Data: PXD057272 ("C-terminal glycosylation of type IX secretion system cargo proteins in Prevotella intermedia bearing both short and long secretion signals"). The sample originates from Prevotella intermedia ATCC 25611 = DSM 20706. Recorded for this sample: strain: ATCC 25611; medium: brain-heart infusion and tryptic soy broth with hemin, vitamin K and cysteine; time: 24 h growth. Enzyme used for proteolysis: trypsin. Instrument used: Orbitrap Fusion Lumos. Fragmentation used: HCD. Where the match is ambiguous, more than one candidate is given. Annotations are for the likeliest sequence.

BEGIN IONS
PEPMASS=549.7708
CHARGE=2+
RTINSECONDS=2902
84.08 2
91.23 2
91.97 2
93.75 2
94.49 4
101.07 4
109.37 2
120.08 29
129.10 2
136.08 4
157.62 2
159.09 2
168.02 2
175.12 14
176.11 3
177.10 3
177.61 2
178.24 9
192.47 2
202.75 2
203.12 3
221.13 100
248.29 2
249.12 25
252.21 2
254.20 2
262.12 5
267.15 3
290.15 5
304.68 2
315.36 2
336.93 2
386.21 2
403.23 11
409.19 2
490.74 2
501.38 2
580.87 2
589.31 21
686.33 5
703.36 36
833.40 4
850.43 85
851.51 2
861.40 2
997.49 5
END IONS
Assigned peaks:
  175.12 y1
  290.15 y2
  403.23 y3
  589.31 y4
  703.36 y5
  850.43 y6
  997.49 y7
  249.12 b2
  386.21 y3-NH3
  686.33 y5-NH3
  833.40 y6-NH3
  490.74 y7-NH3^2+
  221.13 a2
  262.12 FN internal
  409.19 FFN internal
  120.08 immonium F
  159.09 immonium W
Peptide: TFFNWLDR (confident, 99%)
Error: -2.2 ppm
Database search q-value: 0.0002
Observed mass: 1097.527 Da
Order not shown by the fragments: none